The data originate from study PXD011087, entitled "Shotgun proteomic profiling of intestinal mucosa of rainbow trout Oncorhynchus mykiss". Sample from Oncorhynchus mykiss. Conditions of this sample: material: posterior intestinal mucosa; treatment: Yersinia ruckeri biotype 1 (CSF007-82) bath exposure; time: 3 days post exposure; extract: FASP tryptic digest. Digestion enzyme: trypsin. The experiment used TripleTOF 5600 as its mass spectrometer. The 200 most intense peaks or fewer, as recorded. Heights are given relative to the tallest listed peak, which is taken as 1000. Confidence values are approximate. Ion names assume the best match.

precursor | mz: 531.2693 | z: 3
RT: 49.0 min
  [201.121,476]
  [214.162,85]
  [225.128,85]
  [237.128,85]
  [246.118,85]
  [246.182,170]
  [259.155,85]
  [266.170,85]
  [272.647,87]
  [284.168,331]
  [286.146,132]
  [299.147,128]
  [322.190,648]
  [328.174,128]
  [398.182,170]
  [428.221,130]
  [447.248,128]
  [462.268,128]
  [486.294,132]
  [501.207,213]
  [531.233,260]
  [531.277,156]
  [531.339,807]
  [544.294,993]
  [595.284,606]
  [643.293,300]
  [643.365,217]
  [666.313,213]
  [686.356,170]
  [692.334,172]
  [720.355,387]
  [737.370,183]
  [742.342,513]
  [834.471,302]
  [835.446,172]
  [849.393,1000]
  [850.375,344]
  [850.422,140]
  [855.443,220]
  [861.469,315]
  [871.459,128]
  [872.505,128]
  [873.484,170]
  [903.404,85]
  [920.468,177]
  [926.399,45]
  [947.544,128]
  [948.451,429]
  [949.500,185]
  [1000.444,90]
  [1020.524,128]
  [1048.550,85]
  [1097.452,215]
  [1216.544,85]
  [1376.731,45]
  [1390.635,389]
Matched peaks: 322.190 y2+, 428.221 b8++, 501.207 internal AYEH, 595.284 y5+, 643.293 b6+, 666.313 y6+, 737.370 y7+, 742.342 b7+, 855.443 b8+, 949.500 y9+
Proposed peptides:
* AAYEHAVLAAGTDFR: 90%
Modified residues: none
Molecular formula: C71H106N20O22
Calculated monoisotopic mass: 1590.7791 Da
Precursor mass error: +4.4 ppm
Bonds covered: 6 of 14